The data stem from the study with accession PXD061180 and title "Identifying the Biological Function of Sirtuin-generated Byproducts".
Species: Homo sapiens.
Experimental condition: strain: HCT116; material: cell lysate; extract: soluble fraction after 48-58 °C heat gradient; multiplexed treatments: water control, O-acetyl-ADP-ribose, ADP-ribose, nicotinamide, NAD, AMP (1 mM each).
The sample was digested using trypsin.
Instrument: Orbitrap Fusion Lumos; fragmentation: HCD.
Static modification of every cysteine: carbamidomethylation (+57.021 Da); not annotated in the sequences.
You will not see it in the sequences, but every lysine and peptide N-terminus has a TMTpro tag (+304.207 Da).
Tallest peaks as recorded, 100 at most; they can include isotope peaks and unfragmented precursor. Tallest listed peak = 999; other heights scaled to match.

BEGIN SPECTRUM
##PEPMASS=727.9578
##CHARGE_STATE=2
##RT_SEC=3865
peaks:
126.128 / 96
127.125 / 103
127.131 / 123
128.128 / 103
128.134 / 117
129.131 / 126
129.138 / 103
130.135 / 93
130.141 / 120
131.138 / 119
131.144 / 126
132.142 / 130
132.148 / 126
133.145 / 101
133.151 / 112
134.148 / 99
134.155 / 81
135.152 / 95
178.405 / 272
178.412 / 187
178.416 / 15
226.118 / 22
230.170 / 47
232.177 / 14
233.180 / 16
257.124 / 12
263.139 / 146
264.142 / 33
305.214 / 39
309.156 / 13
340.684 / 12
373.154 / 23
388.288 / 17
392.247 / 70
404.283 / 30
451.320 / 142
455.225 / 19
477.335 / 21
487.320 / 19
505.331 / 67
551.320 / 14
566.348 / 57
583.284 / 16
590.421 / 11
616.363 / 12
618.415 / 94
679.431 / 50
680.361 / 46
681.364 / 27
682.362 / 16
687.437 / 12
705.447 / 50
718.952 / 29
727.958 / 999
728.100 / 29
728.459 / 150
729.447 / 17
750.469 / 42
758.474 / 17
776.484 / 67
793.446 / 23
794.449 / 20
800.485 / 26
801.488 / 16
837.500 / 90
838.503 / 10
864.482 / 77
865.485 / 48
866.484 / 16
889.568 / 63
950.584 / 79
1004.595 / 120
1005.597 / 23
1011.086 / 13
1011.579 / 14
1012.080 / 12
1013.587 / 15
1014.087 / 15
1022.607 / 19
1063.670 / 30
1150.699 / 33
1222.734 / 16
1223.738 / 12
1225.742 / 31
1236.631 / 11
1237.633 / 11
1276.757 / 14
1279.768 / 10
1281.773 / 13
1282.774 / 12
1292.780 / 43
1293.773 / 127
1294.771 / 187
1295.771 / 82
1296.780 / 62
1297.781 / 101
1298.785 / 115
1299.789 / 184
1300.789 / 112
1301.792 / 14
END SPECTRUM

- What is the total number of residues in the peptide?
  Peptide length = 8 residues.

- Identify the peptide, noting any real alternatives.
  SILSALDK
Confidence: 0.99

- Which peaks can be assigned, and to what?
  m/z 126.128: reporter ion
m/z 127.125: reporter ion
m/z 127.131: reporter ion
m/z 128.128: reporter ion
m/z 128.134: reporter ion
m/z 129.131: reporter ion
m/z 129.138: reporter ion
m/z 130.135: reporter ion
m/z 130.141: reporter ion
m/z 131.138: reporter ion
m/z 131.144: reporter ion
m/z 132.142: reporter ion
m/z 132.148: reporter ion
m/z 133.145: reporter ion
m/z 133.151: reporter ion
m/z 134.148: reporter ion
m/z 134.155: reporter ion
m/z 135.152: reporter ion
m/z 305.214: whole tag
m/z 392.247: b(1)
m/z 451.320: y(1)
m/z 477.335: a(2)
m/z 487.320: b(2)-H2O
m/z 505.331: b(2)
m/z 566.348: y(2)
m/z 590.421: a(3)
m/z 618.415: b(3)
m/z 679.431: y(3)
m/z 687.437: b(4)-H2O
m/z 705.447: b(4)
m/z 718.952: prec-H2O++
m/z 727.958: prec++
m/z 728.459: prec++ M+1
m/z 750.469: y(4)
m/z 758.474: b(5)-H2O
m/z 776.484: b(5)
m/z 837.500: y(5)
m/z 838.503: y(5) M+1
m/z 889.568: b(6)
m/z 950.584: y(6)
m/z 1004.595: b(7)
m/z 1005.597: b(7) M+1
m/z 1063.670: y(7)